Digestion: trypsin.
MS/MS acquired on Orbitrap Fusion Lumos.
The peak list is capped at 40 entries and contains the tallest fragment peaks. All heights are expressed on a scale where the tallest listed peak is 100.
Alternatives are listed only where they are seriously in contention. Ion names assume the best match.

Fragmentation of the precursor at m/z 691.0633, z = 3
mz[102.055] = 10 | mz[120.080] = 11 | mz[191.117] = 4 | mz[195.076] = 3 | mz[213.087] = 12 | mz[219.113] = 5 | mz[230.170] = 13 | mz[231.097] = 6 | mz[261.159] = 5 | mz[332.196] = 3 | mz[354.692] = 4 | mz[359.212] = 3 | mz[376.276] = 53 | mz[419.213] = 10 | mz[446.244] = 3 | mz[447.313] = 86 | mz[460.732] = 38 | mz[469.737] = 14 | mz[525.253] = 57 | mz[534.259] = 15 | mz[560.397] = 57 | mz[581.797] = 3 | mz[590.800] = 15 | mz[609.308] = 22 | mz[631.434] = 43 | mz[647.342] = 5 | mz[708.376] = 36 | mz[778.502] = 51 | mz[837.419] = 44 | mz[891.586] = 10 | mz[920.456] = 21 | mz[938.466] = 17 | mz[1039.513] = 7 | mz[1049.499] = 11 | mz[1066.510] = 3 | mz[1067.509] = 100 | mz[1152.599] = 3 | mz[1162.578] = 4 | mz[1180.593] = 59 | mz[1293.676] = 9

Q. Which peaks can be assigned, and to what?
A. y1 +K(+229.16) at 376.276 | y2 +A at 447.313 | y3 +L at 560.397 | y4 +A at 631.434 | y5 +F at 778.502 | y6 +I at 891.586 | b1 +(+229.16)-E at 359.212 | b2 +S at 446.244 | b3 +Y at 609.308 | b4 +V at 708.376 | b5 +E at 837.419 | b6 +T at 938.466 | b7 +E at 1067.509 | b8 +L at 1180.593 | b9 +I at 1293.676 | b6-H2O at 920.456 | b7-H2O at 1049.499 | b8-H2O at 1162.578 | a7 at 1039.513 | a8 at 1152.599 | internal-FA-CO at 191.117 | internal-ET-H2O at 213.087 | internal-FA at 219.113 | internal-ET at 231.097 | internal-IF at 261.159 | internal-IFA at 332.196 | imm. E at 102.055 | imm. F at 120.080 | whole tag at 230.170

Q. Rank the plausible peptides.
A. (+229.16)-ESYVETELIFALAK(+229.16)
Estimated probability: 99%
Other possibilities: none close

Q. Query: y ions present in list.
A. y1, y2, y3, y4, y5 and y6.

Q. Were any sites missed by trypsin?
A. Missed sites: 0.